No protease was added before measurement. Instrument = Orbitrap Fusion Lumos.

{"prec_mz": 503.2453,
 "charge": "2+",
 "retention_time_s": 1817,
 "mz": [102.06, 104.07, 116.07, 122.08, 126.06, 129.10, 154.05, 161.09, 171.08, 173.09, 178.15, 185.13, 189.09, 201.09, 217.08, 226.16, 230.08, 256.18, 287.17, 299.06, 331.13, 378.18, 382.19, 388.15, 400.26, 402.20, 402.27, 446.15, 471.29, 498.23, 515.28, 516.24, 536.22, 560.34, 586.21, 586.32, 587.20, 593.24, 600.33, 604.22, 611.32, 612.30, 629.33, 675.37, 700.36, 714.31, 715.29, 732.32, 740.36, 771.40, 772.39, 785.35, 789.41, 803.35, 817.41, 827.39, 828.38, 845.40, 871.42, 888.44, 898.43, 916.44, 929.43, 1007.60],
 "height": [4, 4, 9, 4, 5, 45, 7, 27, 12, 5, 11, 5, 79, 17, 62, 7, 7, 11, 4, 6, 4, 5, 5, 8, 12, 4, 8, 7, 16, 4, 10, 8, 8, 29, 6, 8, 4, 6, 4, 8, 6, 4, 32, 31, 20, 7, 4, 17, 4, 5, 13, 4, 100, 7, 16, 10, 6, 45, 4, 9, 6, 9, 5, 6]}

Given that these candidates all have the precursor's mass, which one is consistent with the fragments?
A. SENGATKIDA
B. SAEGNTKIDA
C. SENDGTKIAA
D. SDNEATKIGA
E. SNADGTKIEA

SENDGTKIAA, listed as C.

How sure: 0.99
Peaks accounted for:
  102.06 imm(E)
  161.09 y2
  185.13 int. IA
  189.09 a2
  217.08 b2
  230.08 int. ND
  287.17 int. GTK
  331.13 b3
  388.15 int. NDGT
  400.26 int. GTKI
  402.20 int. DGTK
  402.27 y4
  446.15 b4
  560.34 y6
  586.21 b6-H2O
  587.20 b6-NH3
  604.22 b6
  675.37 y7
  714.31 b7-H2O
  715.29 b7-NH3
  732.32 b7
  771.40 y8-H2O
  772.39 y8-NH3
  789.41 y8
  817.41 a8
  827.39 b8-H2O
  828.38 b8-NH3
  845.40 b8
  888.44 a9
  898.43 b9-H2O
  916.44 b9